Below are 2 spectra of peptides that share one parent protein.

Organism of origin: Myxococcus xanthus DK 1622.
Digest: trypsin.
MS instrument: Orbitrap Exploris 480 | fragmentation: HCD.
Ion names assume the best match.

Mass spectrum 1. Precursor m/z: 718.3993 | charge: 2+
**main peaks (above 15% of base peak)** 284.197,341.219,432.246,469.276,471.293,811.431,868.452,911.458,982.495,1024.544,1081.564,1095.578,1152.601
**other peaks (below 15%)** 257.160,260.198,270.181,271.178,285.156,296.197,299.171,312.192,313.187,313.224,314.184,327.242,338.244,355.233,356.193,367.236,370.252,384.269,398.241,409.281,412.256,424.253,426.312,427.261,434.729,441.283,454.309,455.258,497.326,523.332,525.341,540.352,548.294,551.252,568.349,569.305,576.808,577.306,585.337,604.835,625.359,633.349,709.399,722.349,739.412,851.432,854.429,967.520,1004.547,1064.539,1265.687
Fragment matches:
260.198  y2
471.293  y4
585.337  y5
811.431  y7
868.452  y8
434.729  y8²⁺
967.520  y9
1024.544  y10
1081.564  y11
1152.601  y12
576.808  y12²⁺
1265.687  y13
633.349  y13²⁺
284.197  b3
355.233  b4
412.256  b5
469.276  b6
568.349  b7
851.432  y8-NH3
1064.539  y11-NH3
327.242  a4
441.283  a6
540.352  a7
709.399  p-H2O²⁺
285.156  internal AGGV
299.171  internal LAGG
341.219  internal VLAG
577.306  y12²⁺ M+1
Interpretation: AVLAGGVGPENPNLK
Probability correct: 0.99

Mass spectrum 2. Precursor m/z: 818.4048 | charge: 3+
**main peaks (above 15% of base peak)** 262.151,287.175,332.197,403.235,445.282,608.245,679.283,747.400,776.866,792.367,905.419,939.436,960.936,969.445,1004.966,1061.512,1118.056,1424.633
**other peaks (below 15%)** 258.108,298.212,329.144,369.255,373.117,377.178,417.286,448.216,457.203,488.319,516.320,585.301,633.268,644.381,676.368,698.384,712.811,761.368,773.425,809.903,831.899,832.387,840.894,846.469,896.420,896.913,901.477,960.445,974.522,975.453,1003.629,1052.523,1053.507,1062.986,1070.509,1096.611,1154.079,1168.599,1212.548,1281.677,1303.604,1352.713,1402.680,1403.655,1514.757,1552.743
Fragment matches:
262.151  y2
377.178  y3
448.216  y4
608.245  y5
679.283  y6
792.367  y7
939.436  y8
1052.523  y9
1212.548  y10
1424.633  y12
712.811  y12²⁺
1552.743  y13
776.866  y13²⁺
840.894  y14²⁺
905.419  y15²⁺
969.445  y16²⁺
1004.966  y17²⁺
1061.512  y18²⁺
1118.056  y19²⁺
332.197  b3
445.282  b4
516.320  b5
644.381  b6
773.425  b7
901.477  b8
1514.757  b13
831.899  y14-H2O²⁺
832.387  y14-NH3²⁺
896.420  y15-H2O²⁺
896.913  y15-NH3²⁺
960.445  y16-H2O²⁺
960.936  y16-NH3²⁺
417.286  a4
258.108  internal QE
298.212  internal ALL
329.144  internal AQE
373.117  internal PDC(+57.02)
457.203  internal AQEQ
633.268  internal PDC(+57.02)LF
Interpretation: FALLAQEQKPDC(+57.02)LFIAC(+57.02)ADSR
Probability correct: 0.99

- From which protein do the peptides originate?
  carbonic anhydrase (cynT, Q1D328).

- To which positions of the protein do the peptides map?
  FALLAQEQKPDCLFIACADSR (23-43), AVLAGGVGPENPNLK (111-125).

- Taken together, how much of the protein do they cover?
  36 of 246 residues covered (15%).